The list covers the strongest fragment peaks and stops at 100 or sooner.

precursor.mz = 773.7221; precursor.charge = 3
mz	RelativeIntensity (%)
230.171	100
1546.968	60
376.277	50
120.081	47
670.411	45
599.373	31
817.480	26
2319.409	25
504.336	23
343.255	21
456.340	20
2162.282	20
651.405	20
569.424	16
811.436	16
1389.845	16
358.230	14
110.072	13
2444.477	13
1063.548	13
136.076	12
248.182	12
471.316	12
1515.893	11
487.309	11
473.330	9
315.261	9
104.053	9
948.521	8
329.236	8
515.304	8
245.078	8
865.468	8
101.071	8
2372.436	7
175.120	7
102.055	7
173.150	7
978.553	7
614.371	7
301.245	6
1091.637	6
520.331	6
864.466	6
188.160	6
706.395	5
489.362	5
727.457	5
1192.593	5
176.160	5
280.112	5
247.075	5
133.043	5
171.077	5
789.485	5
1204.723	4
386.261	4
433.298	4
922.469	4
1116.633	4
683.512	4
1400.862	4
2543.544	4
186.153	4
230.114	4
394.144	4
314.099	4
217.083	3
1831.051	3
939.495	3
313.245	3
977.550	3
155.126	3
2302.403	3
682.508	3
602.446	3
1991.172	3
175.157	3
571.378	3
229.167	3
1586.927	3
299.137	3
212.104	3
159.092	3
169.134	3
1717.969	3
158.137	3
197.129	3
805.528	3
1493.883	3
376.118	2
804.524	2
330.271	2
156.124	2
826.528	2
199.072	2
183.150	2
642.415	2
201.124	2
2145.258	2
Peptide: [TMT6plex]-QLQAFMDESTQC[Carbamidomethyl]FQK[TMT6plex]
Estimated confidence: 0.99
Mods: a TMT 6/10/11-plex tag on the N-terminus, carbamidomethylation on C12 and a TMT 6/10/11-plex tag on K15 | Formula: C95[13C]8H161N23[15N]2O31S2 | Matched intensity: 48% | Organism: Homo sapiens | Precursor neutral mass: 2318.144 Da | Residues whose order the peaks leave open: S9-T10
Peak identities: cleaved tag = 230.171; y1 = 376.277; imm. F = 120.081; b4 = 670.411; b3 = 599.373; b5 = 817.480; y2 = 504.336; y3 = 651.405; y4 = 811.436; b1 = 358.230; b7 = 1063.548; b2 = 471.316; y2-NH3 = 487.309; imm. M = 104.053; b6 = 948.521; imm. Q = 101.071; imm. E = 102.055; b8 = 1192.593; imm. C(cam) = 133.043; a5 = 789.485; y5-NH3 = 922.469; internal FMD = 394.144; y5 = 939.495; a3 = 571.378; internal MDE = 376.118; a4 = 642.415

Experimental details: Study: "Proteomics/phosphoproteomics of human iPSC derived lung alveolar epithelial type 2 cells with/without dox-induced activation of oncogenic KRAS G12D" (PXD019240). Taxon: Homo sapiens. For digestion, trypsin was used. Instrument of acquisition: Q Exactive HF-X. Peaks come from MaxQuant's processed lists, in which most multiply charged fragments are given as 1+.